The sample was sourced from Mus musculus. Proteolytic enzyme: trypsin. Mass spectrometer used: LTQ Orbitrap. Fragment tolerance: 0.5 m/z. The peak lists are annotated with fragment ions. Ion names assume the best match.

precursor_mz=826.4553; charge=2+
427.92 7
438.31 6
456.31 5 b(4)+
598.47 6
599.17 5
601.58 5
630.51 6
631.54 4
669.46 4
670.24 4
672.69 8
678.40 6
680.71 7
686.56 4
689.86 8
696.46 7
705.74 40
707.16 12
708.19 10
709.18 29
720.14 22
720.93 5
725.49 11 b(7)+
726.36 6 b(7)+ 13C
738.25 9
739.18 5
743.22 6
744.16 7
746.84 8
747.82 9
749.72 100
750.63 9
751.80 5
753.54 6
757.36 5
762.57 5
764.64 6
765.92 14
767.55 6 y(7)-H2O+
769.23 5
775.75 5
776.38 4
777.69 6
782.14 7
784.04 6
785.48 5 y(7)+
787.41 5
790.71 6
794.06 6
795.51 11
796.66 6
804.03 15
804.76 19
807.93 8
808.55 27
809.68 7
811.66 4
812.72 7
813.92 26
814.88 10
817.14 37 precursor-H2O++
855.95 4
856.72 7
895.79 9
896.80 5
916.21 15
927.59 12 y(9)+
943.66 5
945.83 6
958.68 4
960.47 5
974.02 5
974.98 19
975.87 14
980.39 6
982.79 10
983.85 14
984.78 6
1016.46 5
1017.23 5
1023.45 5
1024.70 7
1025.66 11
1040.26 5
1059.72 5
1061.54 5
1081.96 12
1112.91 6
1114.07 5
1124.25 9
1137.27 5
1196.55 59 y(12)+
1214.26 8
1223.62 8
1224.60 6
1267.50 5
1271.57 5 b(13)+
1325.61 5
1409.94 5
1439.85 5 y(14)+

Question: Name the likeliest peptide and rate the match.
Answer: VINEPTAAALAYGLDK[+6.0201] (prob. 99%)